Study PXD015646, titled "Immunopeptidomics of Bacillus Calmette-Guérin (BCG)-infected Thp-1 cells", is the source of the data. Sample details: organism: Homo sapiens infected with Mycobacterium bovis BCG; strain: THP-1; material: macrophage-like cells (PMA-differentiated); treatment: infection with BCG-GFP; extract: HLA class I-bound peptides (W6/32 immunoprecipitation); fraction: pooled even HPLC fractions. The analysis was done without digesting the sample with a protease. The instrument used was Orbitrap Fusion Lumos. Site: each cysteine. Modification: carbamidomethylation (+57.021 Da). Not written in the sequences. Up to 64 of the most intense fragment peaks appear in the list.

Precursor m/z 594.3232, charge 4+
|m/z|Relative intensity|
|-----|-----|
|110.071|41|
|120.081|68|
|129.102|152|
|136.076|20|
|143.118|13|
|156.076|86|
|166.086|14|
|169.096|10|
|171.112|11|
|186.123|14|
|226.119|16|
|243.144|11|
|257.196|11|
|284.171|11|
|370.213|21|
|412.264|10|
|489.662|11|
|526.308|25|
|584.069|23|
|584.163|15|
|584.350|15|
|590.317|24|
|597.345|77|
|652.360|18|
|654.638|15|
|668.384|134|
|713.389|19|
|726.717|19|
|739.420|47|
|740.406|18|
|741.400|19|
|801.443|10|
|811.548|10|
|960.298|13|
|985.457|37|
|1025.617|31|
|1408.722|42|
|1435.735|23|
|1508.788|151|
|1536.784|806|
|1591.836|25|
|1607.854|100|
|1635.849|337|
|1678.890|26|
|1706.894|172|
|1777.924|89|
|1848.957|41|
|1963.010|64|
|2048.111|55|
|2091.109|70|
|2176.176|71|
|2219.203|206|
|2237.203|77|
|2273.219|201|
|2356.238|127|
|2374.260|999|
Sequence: TPQGQRDLDRIAGQVAAANKKH
Posterior probability: 99%
Could also be: none in contention
Mods: none; Theoretical neutral mass: 2373.2625 Da; Error: +0.5 ppm; Intensity explained: 83%; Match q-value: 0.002
Ions assigned: 156.076 y(1) +H, 284.171 y(2) +K, 412.264 y(3) +K, 526.308 y(4) +N, 597.345 y(5) +A, 668.384 y(6) +A, 739.420 y(7) +A, 370.213 y(7)++, 2048.111 y(19), 2176.176 y(20) +Q, 2273.219 y(21) +P, 1408.722 b(13), 1536.784 b(14) +Q, 1635.849 b(15) +V, 1706.894 b(16) +A, 1777.924 b(17) +A, 1848.957 b(18) +A, 1963.010 b(19) +N, 2091.109 b(20) +K, 2219.203 b(21) +K, 740.406 b(21)+++, 171.112 a(2), 1508.788 a(14), 1607.854 a(15), 1678.890 a(16), 2374.260 p, 226.119 int PQ, 243.144 int NK, 257.196 int KK, 110.071 immonium H